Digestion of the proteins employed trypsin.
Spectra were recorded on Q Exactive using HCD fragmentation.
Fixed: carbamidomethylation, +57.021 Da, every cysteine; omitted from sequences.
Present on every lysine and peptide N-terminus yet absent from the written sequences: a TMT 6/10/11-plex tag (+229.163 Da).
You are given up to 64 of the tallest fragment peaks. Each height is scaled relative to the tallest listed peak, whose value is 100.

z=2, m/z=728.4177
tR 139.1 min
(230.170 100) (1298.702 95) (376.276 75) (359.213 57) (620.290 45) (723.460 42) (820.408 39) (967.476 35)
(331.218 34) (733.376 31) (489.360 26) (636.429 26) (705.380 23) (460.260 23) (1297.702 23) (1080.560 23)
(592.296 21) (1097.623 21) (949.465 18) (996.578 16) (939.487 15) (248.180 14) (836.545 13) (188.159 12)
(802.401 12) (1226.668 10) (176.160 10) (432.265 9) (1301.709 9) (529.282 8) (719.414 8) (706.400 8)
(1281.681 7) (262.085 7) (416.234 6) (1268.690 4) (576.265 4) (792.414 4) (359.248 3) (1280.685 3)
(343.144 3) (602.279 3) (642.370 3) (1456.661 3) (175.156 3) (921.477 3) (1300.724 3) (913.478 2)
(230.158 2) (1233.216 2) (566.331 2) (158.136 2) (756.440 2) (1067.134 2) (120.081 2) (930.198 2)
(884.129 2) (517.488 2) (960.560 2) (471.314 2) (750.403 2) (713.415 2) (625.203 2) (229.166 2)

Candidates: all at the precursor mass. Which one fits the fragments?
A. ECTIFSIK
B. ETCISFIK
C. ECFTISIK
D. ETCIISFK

Which one? B, ETCISFIK.

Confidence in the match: near certain, 99%
Identified fragments:
120.081 imm. F
230.170 cleaved tag
262.085 int(TC)
331.218 a1
359.213 b1
359.248 y1-NH3
376.276 y1
432.265 a2
460.260 b2
489.360 y2
592.296 a3
602.279 b3-H2O
620.290 b3
636.429 y3
705.380 a4
719.414 precursor-H2O++
723.460 y4
733.376 b4
792.414 a5
802.401 b5-H2O
820.408 b5
836.545 y5
939.487 a6
949.465 b6-H2O
967.476 b6
996.578 y6
1080.560 b7
1097.623 y7